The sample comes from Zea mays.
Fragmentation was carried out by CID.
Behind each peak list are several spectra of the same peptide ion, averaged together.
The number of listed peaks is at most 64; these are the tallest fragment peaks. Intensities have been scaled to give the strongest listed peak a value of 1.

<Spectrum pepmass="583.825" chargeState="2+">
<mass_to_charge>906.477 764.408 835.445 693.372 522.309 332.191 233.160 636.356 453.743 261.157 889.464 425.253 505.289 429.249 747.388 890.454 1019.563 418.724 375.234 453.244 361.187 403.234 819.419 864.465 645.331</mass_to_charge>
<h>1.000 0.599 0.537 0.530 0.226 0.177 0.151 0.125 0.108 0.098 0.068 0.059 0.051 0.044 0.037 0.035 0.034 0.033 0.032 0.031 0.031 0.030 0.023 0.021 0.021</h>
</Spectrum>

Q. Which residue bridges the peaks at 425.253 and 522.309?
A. gap=97.056; residue=proline (P); residue mass=97.053

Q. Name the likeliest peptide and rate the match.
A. FLAAAGNPHIR - 0.99

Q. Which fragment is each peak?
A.
a2	233.160
b2	261.157
b3	332.191
a4	375.234
b4	403.234
y3	425.253
y9++	453.743
y4-NH3	505.289
y4	522.309
y5	636.356
b7	645.331
y6	693.372
y7-NH3	747.388
y7	764.408
y8	835.445
y9-NH3	889.464
y9-NH3 isotope	890.454
y9	906.477
y10	1019.563

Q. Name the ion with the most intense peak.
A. The peak at m/z 906.477 comes from y9, that is, the last 9 residues (AAAGNPHIR), charge 1+.